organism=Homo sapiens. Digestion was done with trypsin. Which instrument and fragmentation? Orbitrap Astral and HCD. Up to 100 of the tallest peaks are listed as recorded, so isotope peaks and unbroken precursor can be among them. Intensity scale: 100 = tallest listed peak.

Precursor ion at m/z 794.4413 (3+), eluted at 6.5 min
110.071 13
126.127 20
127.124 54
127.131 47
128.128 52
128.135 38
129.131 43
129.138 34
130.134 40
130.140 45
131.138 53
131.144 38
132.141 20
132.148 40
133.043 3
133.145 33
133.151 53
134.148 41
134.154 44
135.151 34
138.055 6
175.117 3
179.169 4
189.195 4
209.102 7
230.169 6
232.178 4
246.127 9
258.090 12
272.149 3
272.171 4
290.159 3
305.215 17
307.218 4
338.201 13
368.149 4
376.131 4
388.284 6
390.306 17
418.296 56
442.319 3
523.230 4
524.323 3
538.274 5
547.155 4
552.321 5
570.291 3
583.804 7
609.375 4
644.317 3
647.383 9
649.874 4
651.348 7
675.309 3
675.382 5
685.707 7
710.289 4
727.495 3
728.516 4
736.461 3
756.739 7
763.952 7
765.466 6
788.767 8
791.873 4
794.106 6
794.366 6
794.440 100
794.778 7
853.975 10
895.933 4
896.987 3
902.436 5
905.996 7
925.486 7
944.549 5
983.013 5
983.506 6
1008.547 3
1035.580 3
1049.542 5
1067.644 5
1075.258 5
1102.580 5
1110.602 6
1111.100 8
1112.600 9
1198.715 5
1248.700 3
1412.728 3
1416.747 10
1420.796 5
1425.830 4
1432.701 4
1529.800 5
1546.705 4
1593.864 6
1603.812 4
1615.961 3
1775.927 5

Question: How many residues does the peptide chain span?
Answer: A total of 12 residues.

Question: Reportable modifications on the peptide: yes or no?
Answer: Yes - a TMTpro tag on the N-terminus, carbamidomethylation on C3, carbamidomethylation on C5, a TMTpro tag on K11 and a TMTpro tag on K12.

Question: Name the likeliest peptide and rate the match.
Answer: (tmtpro)-LPC(cam)IC(cam)TYNGDK(tmtpro)K(tmtpro) (confidence 98%)

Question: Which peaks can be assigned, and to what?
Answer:
mz,ion
126.127,reporter
127.124,reporter
127.131,reporter
128.128,reporter
128.135,reporter
129.131,reporter
129.138,reporter
130.134,reporter
130.140,reporter
131.138,reporter
131.144,reporter
132.141,reporter
132.148,reporter
133.043,immonium C(cam)
133.145,reporter
133.151,reporter
134.148,reporter
134.154,reporter
135.151,reporter
305.215,tag ion
390.306,a1
418.296,b1
442.319,y2 2+
647.383,a3
675.382,b3
788.767,parent-NH3 3+
794.440,parent 3+
794.778,parent 3+ isotope
853.975,y9 2+
925.486,y10-NH3 2+
1049.542,b6
1593.864,y8